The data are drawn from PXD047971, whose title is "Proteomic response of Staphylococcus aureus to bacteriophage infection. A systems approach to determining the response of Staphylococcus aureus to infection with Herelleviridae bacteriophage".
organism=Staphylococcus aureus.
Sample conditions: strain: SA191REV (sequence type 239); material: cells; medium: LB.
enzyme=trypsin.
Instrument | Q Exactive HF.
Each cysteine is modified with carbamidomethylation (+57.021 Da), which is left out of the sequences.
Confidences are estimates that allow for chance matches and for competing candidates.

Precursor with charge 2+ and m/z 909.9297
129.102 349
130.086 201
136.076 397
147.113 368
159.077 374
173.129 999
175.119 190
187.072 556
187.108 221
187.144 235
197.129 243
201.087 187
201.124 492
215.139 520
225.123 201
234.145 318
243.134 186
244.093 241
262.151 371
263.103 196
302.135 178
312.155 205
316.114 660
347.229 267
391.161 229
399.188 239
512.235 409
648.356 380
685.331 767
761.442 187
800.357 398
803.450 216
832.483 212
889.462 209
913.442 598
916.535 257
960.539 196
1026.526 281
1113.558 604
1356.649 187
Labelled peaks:
m/z 175.12: y1
m/z 262.15: y2
m/z 685.33: y5
m/z 800.36: y6
m/z 913.44: y7
m/z 1026.53: y8
m/z 1113.56: y9
m/z 1356.65: y11
m/z 201.12: b2
m/z 173.13: a2
Top hit: SIFDNESIIDFFESR
Est. probability: 99%
PTMs: none
Formula: C82H119N19O28
Explained intensity: 36%
Bonds covered: 9 of 14
Precursor neutral mass: 1817.845 Da
Cleavage: one end was not made by the enzyme